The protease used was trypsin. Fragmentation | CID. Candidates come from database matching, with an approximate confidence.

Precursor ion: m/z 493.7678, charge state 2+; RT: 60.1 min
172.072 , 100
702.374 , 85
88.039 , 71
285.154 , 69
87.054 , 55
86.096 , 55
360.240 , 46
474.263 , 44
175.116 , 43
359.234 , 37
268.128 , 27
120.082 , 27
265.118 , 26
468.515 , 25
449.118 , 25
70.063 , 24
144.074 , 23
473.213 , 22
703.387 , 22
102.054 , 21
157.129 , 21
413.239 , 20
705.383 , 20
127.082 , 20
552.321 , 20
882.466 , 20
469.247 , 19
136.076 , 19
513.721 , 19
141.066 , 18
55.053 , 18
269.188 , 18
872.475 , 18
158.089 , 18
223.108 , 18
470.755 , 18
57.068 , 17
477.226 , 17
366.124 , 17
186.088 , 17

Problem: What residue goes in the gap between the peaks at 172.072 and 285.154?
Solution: The gap amounts to 113.082; the matching residue is leucine or isoleucine (L/I) at residue mass 113.084.

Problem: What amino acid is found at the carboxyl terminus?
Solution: The residue is arginine (R).

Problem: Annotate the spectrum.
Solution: {"172.072": "b2+", "702.374": "y6+", "88.039": "immonium D", "285.154": "b3+", "87.054": "a1+", "86.096": "immonium L/I", "474.263": "y4+", "175.116": "y1+", "359.234": "y3+", "268.128": "b3-NH3+", "144.074": "a2+", "413.239": "internal LDAL", "872.475": "y8+", "158.089": "y1-NH3+"}

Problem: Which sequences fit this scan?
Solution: NGLDLDALR
How sure: 99%

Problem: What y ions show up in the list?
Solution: y1, y3, y4, y6 and y8.